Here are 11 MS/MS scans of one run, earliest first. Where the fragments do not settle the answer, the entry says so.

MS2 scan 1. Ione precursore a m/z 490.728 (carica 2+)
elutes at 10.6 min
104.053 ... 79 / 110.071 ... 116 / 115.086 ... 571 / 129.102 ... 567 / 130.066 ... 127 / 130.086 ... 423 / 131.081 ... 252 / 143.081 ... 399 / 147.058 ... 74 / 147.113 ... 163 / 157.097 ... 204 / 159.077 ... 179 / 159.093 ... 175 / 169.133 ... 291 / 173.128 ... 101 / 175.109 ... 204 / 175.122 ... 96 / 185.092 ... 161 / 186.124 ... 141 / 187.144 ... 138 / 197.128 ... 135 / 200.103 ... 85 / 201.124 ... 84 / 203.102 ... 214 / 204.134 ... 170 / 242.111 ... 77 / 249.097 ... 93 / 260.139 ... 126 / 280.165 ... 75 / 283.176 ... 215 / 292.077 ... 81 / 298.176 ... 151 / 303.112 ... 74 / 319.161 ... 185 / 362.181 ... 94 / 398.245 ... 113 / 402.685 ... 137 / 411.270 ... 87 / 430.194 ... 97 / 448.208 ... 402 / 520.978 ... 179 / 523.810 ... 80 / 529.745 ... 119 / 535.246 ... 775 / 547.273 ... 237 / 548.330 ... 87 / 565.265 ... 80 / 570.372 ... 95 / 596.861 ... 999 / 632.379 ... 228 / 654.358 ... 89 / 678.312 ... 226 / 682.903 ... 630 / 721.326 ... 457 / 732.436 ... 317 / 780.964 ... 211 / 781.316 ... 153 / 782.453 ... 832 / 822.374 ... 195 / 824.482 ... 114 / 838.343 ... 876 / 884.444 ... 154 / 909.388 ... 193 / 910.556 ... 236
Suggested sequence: ASTWSSGER [fairly confident, 90%]
Fragment assignments: a(2) at 131.081, b(2) at 159.077, imm W at 159.093, y(1) at 175.122, b(3)-H2O at 242.111, y(7)-H2O++ at 402.685, y(4) at 448.208, y(5) at 535.246, y(6) at 721.326, y(7) at 822.374, y(8) at 909.388

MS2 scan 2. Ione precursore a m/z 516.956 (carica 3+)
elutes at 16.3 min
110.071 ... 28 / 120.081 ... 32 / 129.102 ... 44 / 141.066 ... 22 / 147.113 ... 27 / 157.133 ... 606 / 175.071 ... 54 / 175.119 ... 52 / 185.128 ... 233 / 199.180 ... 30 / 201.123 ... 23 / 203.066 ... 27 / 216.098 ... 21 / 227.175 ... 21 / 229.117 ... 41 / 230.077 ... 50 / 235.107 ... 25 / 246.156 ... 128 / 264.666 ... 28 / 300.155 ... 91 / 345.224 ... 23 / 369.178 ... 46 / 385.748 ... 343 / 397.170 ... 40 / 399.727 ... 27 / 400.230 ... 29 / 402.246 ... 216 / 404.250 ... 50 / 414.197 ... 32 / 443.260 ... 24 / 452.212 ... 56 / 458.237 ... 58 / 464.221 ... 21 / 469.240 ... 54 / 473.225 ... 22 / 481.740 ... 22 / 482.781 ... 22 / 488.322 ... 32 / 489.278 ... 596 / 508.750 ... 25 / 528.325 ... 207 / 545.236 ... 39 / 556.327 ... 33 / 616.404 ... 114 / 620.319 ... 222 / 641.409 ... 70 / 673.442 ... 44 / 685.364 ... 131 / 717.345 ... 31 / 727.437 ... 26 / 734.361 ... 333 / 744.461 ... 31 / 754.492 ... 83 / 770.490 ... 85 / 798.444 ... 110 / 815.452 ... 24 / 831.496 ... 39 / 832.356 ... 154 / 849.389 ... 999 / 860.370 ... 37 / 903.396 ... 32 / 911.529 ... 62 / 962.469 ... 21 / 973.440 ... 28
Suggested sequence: LLEKLGGGSHVPDAR [fairly confident, 90%]
Fragment assignments: imm H at 110.071, y(1) at 175.119, a(2) at 199.180, b(2) at 227.175, y(2) at 246.156, y(4) at 458.237
Apparently also in the isolation window: ALDNMSGVAR (2+, m/z 517.26): b(2) at 185.128, b(3) at 300.155, y(3) at 345.224, y(4) at 402.246, b(4) at 414.197, y(5) at 489.278, b(5) at 545.236, y(6) at 620.319, y(7) at 734.361, y(8) at 849.389, y(9) at 962.469

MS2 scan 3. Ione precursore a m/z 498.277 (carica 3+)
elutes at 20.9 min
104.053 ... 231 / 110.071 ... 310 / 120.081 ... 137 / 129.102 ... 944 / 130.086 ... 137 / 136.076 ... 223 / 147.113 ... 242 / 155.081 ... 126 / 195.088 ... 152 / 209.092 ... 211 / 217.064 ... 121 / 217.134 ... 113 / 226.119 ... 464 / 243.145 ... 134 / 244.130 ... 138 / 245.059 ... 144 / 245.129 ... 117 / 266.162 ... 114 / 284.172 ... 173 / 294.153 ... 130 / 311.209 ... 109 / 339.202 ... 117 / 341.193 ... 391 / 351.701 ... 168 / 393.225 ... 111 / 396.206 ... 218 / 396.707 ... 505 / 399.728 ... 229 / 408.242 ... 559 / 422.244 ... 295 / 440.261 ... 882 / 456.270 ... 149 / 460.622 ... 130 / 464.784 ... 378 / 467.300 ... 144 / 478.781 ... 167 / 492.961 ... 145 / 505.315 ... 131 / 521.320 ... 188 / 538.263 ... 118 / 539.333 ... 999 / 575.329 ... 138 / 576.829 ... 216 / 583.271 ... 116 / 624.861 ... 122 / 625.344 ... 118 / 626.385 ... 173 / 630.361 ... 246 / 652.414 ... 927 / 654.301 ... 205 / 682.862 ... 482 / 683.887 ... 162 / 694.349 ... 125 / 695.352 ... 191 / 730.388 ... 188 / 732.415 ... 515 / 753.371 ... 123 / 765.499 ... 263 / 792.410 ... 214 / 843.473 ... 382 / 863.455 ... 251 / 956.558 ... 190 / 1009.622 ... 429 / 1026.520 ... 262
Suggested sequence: KPGAIYMGGFRAPK [fairly confident, 90%]
Fragment assignments: imm M at 104.053, imm F at 120.081, y(1)-H2O at 129.102, y(1)-NH3 at 130.086, imm Y at 136.076, y(1) at 147.113, b(5) at 467.300, b(6) at 630.361, y(13)++ at 682.862, y(7) at 732.415, y(8) at 863.455, y(9) at 1026.520
Apparently also in the isolation window: DKNKPFLLVVGHK (3+, m/z 498.97): b(2) at 244.130, y(2) at 284.172, y(3) at 341.193, y(4) at 440.261, y(5) at 539.333, y(6) at 652.414, b(6) at 730.388, y(7) at 765.499, b(7) at 843.473, b(8) at 956.558, y(9) at 1009.622

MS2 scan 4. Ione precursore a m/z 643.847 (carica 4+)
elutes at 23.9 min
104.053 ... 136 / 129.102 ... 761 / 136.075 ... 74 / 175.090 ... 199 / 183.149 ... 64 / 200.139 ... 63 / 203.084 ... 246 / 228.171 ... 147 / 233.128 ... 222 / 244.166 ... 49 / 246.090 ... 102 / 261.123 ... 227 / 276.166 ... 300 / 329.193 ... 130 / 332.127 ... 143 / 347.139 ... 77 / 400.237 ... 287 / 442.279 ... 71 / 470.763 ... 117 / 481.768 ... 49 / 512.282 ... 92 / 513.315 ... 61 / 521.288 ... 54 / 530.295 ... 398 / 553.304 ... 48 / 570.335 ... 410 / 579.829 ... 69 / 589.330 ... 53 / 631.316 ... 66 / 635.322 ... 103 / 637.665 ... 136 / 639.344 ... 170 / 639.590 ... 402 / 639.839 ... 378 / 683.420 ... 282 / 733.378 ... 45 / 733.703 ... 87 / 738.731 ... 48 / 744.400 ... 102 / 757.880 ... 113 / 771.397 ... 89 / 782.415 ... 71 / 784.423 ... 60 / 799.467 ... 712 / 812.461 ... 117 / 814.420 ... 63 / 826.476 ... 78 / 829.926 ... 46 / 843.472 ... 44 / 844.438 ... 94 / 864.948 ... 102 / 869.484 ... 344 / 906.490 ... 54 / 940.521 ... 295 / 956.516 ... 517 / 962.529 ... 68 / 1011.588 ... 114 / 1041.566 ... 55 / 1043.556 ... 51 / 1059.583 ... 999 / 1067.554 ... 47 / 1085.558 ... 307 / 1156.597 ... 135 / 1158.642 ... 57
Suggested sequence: QVMKDLAESRPSLGYAPTRDLPK [fairly confident, 90%]
Fragment assignments: imm M at 104.053, y(1)-H2O at 129.102, imm Y at 136.075, a(2) at 200.139, y(2) at 244.166, y(7)+++ at 276.166, y(15)+++ at 553.304, precursor-H2O++++ at 639.344, precursor-NH3++++ at 639.590, precursor-NH3++++ iso1 at 639.839, y(20)+++ at 738.731, y(21)+++ at 782.415, y(7) at 826.476, b(15)-NH3++ at 829.926, b(16)-H2O++ at 864.948, y(19)++ at 1043.556, b(21)-NH3++ at 1156.597
Apparently also in the isolation window: MAESGELGALGPR (2+, m/z 644.32): b(2) at 203.084, y(3) at 329.193, b(3) at 332.127, y(4) at 442.279, y(5) at 513.315, y(6) at 570.335, y(7) at 683.420, y(8) at 812.461, y(9) at 869.484, y(10) at 956.516, y(11) at 1085.558

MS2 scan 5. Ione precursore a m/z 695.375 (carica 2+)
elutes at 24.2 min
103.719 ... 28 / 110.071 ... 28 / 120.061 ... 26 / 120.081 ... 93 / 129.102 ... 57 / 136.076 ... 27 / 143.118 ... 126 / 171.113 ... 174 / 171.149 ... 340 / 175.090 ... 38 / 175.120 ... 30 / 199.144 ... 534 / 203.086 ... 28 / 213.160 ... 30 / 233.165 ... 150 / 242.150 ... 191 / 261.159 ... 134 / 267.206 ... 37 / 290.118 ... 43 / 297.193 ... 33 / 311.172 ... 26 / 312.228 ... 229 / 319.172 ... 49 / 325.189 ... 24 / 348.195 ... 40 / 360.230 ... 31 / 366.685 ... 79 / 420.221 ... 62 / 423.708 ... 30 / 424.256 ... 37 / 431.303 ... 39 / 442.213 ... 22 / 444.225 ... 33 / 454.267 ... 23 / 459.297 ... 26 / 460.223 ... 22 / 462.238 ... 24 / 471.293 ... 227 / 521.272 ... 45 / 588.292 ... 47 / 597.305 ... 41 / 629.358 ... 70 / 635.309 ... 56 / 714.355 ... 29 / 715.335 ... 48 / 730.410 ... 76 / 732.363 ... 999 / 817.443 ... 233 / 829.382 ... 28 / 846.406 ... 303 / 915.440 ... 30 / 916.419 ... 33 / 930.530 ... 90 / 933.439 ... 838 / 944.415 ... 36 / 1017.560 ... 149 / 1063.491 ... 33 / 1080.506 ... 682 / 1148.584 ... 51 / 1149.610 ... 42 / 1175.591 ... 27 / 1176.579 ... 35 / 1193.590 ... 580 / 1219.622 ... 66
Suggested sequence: AVAMSISTGTPLNK [confident, 99%]
Fragment assignments: y(1)-H2O at 129.102, a(2) at 143.118, b(2) at 171.113, b(3) at 242.150, y(2) at 261.159, internal AMS at 290.118, internal PLN at 325.189, b(5)-H2O at 442.213, y(4)-NH3 at 454.267, b(5) at 460.223, y(4) at 471.293, y(6) at 629.358, y(7) at 730.410, y(8) at 817.443, y(9) at 930.530, y(10) at 1017.560, y(11) at 1148.584, y(12) at 1219.622
Apparently also in the isolation window: VVLFSNPNTTSGR (2+, m/z 696.37): y(1) at 175.120, b(2) at 199.144, b(3) at 312.228, y(3) at 319.172, y(4) at 420.221, b(4) at 459.297, y(5) at 521.272, y(6) at 635.309, y(7) at 732.363, y(8) at 846.406, y(9) at 933.439, y(10) at 1080.506, y(11) at 1193.590

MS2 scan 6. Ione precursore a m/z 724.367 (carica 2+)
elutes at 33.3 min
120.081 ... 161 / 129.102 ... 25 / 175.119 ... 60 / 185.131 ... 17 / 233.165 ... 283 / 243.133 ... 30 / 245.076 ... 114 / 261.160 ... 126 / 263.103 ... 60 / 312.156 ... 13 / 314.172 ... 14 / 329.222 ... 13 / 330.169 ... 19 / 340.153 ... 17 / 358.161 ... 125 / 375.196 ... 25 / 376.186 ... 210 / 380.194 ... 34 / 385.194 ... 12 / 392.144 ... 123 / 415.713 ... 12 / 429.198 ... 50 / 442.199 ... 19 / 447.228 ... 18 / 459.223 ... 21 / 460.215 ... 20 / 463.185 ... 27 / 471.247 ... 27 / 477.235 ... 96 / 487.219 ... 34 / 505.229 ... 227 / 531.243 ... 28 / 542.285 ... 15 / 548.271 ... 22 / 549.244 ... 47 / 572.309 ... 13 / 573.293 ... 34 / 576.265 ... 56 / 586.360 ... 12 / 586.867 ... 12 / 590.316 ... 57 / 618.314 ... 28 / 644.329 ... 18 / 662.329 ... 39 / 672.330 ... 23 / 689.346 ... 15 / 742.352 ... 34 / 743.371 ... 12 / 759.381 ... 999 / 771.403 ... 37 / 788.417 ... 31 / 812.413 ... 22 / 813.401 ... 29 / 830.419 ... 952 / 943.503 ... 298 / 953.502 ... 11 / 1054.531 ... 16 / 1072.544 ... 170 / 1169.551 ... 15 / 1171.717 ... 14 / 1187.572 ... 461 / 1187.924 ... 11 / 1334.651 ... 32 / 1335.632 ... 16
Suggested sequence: EIGWGTVSLTGDGR [leaning, 70%]; none of these [doubtful, 30%]
Fragment assignments: y(1) at 175.119, b(2) at 243.133, y(5)-H2O at 487.219, y(5) at 505.229, y(6) at 618.314, b(7) at 743.371, b(8) at 830.419, b(9) at 943.503, y(12)-H2O at 1187.572

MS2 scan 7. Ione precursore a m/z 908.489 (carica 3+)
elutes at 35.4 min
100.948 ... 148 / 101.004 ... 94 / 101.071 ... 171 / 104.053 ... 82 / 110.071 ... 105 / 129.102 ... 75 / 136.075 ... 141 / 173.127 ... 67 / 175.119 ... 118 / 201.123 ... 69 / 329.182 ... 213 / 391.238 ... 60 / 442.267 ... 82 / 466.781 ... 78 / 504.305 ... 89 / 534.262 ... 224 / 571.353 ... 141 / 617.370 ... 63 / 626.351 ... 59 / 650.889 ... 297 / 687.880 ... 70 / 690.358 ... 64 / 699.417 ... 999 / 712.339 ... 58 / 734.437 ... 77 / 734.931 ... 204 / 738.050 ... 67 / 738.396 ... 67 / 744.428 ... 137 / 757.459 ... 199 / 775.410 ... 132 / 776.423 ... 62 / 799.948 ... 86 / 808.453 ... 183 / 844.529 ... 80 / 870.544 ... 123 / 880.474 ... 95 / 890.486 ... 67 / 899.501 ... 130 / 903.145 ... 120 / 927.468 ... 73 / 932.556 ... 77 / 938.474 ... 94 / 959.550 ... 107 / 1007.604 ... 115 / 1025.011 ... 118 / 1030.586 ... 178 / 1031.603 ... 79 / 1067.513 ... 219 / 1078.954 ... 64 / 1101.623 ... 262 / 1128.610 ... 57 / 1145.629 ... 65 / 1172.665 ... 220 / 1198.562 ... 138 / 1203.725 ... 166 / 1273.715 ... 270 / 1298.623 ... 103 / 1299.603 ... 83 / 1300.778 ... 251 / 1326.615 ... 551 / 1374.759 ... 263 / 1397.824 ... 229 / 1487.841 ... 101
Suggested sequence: YRVDGALYEMQPPPVHLSVPVISR [confident, 99%]
Fragment assignments: imm Q at 101.071, imm M at 104.053, imm H at 110.071, imm Y at 136.075, y(1) at 175.119, y(9)++ at 504.305, b(4) at 534.262, y(5) at 571.353, y(12)++ at 650.889, y(13)++ at 699.417, b(12)++ at 712.339, y(7) at 757.459, b(7) at 775.410, y(8) at 870.544, b(8) at 938.474, y(9) at 1007.604, b(9) at 1067.513, b(10) at 1198.562, y(11) at 1203.725, a(11) at 1298.623, y(12) at 1300.778, b(11) at 1326.615, y(13) at 1397.824
Apparently also in the isolation window: SLQLTTAAADKVSELIR (2+, m/z 908.52): b(2) at 201.123, b(3) at 329.182, b(4) at 442.267, y(7) at 844.529, y(8) at 959.550, y(9) at 1030.586, y(10) at 1101.623, y(11) at 1172.665, y(12) at 1273.715, y(13) at 1374.759, y(14) at 1487.841

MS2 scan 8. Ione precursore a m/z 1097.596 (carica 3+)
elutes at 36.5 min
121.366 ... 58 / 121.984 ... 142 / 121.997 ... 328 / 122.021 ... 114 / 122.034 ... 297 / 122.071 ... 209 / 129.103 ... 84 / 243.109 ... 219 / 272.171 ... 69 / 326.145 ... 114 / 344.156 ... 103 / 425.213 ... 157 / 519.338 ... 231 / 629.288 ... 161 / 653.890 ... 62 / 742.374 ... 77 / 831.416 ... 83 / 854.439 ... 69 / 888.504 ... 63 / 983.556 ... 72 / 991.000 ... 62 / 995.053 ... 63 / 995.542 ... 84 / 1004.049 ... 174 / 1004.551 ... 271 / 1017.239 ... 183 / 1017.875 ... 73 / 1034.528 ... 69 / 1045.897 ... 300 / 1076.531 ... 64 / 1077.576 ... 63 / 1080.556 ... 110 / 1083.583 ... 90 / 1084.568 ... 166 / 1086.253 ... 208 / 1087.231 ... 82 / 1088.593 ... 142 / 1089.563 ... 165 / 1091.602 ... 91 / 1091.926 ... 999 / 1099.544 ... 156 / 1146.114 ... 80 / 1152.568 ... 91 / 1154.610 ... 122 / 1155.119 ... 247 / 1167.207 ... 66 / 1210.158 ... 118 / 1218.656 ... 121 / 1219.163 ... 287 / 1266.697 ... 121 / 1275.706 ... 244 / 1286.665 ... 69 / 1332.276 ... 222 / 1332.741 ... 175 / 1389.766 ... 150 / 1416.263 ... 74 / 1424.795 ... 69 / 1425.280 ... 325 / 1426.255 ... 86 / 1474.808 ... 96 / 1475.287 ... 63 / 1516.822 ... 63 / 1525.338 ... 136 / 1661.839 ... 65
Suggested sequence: NQTVADIIKDSVPSGMSIQPGDRVQLLRPR [fairly confident, 90%]
Fragment assignments: b(2) at 243.109, y(2) at 272.171, b(3)-H2O at 326.145, b(3) at 344.156, b(4)-H2O at 425.213, y(8)++ at 519.338, b(6) at 629.288, y(11)++ at 653.890, b(7) at 742.374, b(9) at 983.556, y(18)-H2O++ at 995.053, y(18)-NH3++ at 995.542, y(18)++ at 1004.049, y(18)++ iso1 at 1004.551, b(10)-H2O at 1080.556, y(20)-NH3++ at 1088.593, precursor-H2O+++ at 1091.602, precursor-NH3+++ at 1091.926, y(21)-NH3++ at 1146.114, y(21)++ at 1154.610, y(21)++ iso1 at 1155.119, y(22)-NH3++ at 1210.158, y(22)++ at 1218.656, y(22)++ iso1 at 1219.163, y(23)-NH3++ at 1266.697, y(26)-NH3++ at 1416.263, y(26)++ at 1424.795

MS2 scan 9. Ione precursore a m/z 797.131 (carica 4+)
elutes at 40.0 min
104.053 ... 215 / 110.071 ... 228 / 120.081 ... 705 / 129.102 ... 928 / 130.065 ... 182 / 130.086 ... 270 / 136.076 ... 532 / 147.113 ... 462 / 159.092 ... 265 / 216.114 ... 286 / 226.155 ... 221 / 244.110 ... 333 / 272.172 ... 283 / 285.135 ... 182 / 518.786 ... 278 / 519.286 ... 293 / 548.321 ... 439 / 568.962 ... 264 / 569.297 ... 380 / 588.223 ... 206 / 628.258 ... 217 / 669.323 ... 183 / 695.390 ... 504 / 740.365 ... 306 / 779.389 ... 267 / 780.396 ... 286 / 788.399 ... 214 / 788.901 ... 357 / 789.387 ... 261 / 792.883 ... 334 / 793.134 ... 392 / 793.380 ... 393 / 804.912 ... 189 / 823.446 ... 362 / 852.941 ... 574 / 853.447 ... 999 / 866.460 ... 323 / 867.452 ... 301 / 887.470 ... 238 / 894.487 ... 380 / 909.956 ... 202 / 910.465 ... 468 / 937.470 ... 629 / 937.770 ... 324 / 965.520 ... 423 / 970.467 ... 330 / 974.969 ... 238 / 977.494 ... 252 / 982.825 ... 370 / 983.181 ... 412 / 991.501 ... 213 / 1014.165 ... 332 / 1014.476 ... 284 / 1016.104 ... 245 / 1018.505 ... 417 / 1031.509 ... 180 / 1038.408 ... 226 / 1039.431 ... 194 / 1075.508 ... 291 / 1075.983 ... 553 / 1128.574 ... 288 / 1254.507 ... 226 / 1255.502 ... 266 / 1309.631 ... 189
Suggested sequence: FGMDHYTWLCINPKEAQDVAFARDVMK [fairly confident, 90%]
Fragment assignments: imm M at 104.053, imm H at 110.071, imm F at 120.081, y(1)-H2O at 129.102, y(1)-NH3 at 130.086, imm Y at 136.076, y(1) at 147.113, imm W at 159.092, y(9)++ at 518.786, y(9)++ iso1 at 519.286, y(15)+++ at 568.962, y(15)+++ iso1 at 569.297, b(5) at 588.223, internal PKEAQD at 669.323, y(13)++ at 740.365, y(15)++ at 852.941, y(15)++ iso1 at 853.447, y(7) at 866.460, y(16)++ at 909.956, b(8) at 1038.408, b(10) at 1254.507, b(10) iso1 at 1255.502

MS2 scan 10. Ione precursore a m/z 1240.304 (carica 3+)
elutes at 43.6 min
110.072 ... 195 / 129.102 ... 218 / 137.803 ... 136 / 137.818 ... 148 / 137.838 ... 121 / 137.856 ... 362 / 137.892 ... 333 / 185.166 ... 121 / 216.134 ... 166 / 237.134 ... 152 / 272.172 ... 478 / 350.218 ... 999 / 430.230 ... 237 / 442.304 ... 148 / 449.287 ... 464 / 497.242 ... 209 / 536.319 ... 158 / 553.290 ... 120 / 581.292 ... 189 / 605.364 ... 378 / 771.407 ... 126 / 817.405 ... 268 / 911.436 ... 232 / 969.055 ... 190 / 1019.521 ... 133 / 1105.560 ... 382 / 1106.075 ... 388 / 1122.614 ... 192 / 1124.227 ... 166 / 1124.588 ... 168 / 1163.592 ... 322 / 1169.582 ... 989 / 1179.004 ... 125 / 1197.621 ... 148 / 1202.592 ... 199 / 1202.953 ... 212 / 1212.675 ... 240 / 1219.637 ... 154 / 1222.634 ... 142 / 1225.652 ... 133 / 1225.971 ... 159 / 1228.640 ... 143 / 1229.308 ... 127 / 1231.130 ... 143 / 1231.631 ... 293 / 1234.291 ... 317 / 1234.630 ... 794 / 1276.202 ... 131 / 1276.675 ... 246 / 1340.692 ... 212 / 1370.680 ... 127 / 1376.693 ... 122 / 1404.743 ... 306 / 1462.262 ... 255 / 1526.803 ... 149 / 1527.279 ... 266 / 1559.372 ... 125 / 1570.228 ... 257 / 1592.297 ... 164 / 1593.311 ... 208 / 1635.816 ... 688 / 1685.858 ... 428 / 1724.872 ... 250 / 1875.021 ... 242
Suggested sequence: IVHVSMEDKELIDYFTKEAAAMGGNTVVIREPR [fairly confident, 90%]
Fragment assignments: imm H at 110.072, a(2) at 185.166, y(2) at 272.172, b(3) at 350.218, internal TKEA at 430.230, b(4) at 449.287, b(5) at 536.319, y(15)++ at 771.407, b(8) at 911.436, y(20)++ at 1105.560, y(31)+++ at 1169.582, y(22)++ at 1219.637, precursor-H2O+++ at 1234.291, precursor-NH3+++ at 1234.630, y(24)++ at 1340.692, y(25)++ at 1404.743, y(26)++ at 1462.262, y(27)++ at 1526.803, y(28)++ at 1592.297, y(29)++ at 1635.816

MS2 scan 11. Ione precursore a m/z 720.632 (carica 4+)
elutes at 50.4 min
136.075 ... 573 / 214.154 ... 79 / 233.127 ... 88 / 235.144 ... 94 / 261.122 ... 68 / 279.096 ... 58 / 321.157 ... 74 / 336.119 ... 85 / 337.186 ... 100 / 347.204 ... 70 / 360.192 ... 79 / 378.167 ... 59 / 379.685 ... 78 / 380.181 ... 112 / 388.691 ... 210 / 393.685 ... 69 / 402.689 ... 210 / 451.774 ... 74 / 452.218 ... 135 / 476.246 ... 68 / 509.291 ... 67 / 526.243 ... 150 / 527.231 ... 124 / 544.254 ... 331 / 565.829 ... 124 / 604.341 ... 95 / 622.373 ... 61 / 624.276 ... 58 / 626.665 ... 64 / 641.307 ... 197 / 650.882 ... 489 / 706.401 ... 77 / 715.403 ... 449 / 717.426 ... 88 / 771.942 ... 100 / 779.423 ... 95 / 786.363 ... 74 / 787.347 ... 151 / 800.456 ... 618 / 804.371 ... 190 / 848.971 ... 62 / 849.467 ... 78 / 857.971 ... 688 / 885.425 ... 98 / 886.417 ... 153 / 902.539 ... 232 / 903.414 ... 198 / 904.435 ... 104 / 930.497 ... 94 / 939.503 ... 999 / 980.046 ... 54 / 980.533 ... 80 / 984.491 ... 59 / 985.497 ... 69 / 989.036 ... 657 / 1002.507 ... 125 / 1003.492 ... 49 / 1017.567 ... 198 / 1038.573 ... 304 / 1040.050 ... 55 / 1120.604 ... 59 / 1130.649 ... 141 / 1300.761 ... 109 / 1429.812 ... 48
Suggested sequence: QLGMNPYVVYDGLEGLIDGKIKEATR [confident, 99%]
Fragment assignments: imm Y at 136.075, a(2) at 214.154, internal PY-CO at 233.127, internal PY at 261.122, internal YD at 279.096, internal YDG at 336.119, y(3) at 347.204, internal PYV at 360.192, internal VYD at 378.167, y(8)++ at 451.774, y(4) at 476.246, y(9)++ at 509.291, b(5)-H2O at 526.243, b(5)-NH3 at 527.231, b(5) at 544.254, y(10)++ at 565.829, y(5) at 604.341, y(11)++ at 622.373, b(6)-NH3 at 624.276, y(17)+++ at 626.665, b(6) at 641.307, y(12)++ at 650.882, y(13)-H2O++ at 706.401, y(13)++ at 715.403, y(6) at 717.426, y(14)++ at 771.942, y(21)+++ at 779.423, b(7)-H2O at 786.363, b(7)-NH3 at 787.347, y(15)++ at 800.456, b(7) at 804.371, y(16)-H2O++ at 848.971, y(16)-H2O++ iso1 at 849.467, y(16)++ at 857.971, b(8)-H2O at 885.425, b(8)-NH3 at 886.417, y(8) at 902.539, y(17)-H2O++ at 930.497, y(17)++ at 939.503, b(9)-H2O at 984.491, b(9)-H2O iso1 at 985.497, y(18)++ at 989.036, b(9) at 1002.507, y(9) at 1017.567, y(19)++ at 1038.573, y(10) at 1130.649, y(12) at 1300.761, y(13) at 1429.812

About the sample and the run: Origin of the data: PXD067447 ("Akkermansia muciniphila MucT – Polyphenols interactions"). Derived from Akkermansia muciniphila ATCC BAA-835. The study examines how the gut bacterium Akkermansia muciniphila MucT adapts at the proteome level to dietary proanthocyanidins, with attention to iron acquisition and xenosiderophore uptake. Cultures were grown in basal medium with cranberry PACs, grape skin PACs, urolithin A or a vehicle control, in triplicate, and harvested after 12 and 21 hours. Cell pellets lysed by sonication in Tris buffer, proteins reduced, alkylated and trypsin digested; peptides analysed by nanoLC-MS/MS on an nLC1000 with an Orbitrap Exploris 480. Experimental condition: strain: MucT (ATCC BAA-835); material: cells; medium: basal medium; treatment: vehicle control; time: 12 h. Proteins were subjected to digestion with trypsin. Acquisition: HCD on Orbitrap Exploris 480.